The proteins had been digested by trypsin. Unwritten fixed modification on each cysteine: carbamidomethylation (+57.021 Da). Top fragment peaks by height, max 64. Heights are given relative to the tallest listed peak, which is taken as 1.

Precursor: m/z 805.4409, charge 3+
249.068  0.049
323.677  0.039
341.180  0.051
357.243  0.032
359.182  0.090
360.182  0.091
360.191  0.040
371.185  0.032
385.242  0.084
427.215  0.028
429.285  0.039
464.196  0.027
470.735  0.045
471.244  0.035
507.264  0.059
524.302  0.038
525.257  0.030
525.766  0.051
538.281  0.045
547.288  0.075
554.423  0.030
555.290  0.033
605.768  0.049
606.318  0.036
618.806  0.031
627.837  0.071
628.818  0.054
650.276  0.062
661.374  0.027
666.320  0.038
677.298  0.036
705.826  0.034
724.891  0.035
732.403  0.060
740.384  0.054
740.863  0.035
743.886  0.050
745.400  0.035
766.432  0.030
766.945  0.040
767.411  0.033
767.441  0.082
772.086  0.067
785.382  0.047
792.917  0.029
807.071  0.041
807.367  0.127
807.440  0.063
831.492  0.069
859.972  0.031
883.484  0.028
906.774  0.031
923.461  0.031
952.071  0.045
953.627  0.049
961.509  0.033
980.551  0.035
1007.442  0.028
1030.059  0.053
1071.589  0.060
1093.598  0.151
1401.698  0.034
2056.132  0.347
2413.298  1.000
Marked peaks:
831.49	y8
661.37	y12^2
766.43	y14^2
2056.13	y20
1093.60	b11
547.29	b11^2
628.82	b12^2
341.18	b3-H2O
Likeliest peptide: TKEPGALGEPLYLDVVAALKDSK 60%